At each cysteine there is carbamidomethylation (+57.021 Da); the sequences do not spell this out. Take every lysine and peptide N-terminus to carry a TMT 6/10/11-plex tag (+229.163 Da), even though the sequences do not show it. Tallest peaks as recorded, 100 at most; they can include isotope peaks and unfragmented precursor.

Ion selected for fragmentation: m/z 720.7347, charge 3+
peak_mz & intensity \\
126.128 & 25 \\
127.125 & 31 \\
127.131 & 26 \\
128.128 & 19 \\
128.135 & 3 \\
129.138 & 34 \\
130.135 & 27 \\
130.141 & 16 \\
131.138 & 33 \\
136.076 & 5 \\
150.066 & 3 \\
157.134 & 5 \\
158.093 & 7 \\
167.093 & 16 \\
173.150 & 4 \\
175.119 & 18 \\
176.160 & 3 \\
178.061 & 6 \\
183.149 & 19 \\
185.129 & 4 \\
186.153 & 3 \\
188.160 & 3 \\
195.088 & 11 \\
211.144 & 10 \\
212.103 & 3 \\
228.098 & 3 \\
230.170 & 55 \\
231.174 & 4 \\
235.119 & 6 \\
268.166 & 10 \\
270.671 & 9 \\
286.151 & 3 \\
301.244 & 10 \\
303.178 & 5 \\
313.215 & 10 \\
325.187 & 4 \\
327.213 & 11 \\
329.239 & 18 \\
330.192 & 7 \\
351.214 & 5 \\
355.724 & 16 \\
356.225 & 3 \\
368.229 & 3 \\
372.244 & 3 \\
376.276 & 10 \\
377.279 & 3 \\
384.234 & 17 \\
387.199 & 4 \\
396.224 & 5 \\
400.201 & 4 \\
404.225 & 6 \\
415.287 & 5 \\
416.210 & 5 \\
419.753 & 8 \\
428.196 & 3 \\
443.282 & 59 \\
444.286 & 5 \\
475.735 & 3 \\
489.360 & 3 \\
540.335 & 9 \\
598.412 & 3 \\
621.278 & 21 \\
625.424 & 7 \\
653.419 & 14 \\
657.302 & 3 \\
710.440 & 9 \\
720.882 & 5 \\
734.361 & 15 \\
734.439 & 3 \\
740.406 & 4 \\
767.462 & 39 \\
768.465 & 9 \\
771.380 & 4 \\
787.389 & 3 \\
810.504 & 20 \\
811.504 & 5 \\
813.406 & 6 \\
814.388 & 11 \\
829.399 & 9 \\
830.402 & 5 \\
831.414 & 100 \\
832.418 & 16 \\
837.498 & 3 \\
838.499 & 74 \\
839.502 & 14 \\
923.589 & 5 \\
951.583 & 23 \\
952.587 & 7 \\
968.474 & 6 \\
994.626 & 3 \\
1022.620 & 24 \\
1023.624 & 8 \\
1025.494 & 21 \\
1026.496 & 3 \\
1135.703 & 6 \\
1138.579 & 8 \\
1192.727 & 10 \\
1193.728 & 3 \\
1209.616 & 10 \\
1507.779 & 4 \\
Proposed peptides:
- VNPLGGAIALGHPLGCTGAR	confident
Error: -0.6 ppm | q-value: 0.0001 | Observed mass: 2159.182 Da
Explained peaks:
mz,ion
126.128,reporter ion
127.125,reporter ion
127.131,reporter ion
128.128,reporter ion
128.135,reporter ion
129.138,reporter ion
130.135,reporter ion
130.141,reporter ion
131.138,reporter ion
157.134,internal AI-CO
158.093,y1-NH3
167.093,internal GH-CO
175.119,y1
183.149,internal PL-CO
185.129,internal AI
195.088,internal GH
211.144,internal PL
212.103,internal NP
230.170,cleaved tag
231.174,cleaved tag M+1
235.119,internal HP
268.166,internal PLG
286.151,y3-NH3
301.244,a1
303.178,y3
325.187,internal NPL
329.239,b1
387.199,y4-NH3
396.224,internal PLGGA
404.225,y4
415.287,a2
416.210,y8++
428.196,internal PLGC
443.282,b2
444.286,b2 M+1
475.735,y9-H2O++
540.335,b3
621.278,y6
625.424,a4
653.419,b4
710.440,b5
734.361,y7
767.462,b6
768.465,b6 M+1
810.504,a7
811.504,a7 M+1
813.406,y8-H2O
814.388,y8-NH3
831.414,y8
832.418,y8 M+1
838.499,b7
839.502,b7 M+1
923.589,a8
951.583,b8
952.587,b8 M+1
968.474,y9
994.626,a9
1022.620,b9
1023.624,b9 M+1
1025.494,y10
1026.496,y10 M+1
1135.703,b10
1138.579,y11
1192.727,b11
1193.728,b11 M+1
1209.616,y12
1507.779,y16

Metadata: Taxon: Mus musculus. Conditions of this sample: material: liver. Enzymatic digestion was performed using trypsin. The data come from Q Exactive HF.